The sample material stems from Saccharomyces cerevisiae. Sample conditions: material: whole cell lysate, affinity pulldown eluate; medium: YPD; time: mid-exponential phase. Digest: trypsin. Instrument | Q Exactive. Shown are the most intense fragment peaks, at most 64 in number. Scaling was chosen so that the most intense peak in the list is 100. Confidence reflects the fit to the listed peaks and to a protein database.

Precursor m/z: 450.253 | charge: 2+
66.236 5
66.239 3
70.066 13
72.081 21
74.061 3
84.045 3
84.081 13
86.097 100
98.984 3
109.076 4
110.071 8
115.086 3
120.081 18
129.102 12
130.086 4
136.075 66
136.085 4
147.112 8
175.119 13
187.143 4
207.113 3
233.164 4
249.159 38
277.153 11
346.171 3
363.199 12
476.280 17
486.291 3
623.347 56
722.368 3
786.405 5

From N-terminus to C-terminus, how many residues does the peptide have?
The peptide has 7 residues.

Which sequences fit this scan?
#1 LYFISTR - 0.99

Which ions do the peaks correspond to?
y1 175.119 | y3 363.199 | y4 476.280 | y5 623.347 | y6 786.405 | b2 277.153 | y3-NH3 346.171 | a2 249.159 | immonium T 74.061 | immonium L/I 86.097 | immonium F 120.081 | immonium Y 136.075

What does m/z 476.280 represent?
m/z 476.280 = y4; the last 4 residues (ISTR), charge 1+.

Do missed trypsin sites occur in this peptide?
The peptide contains none.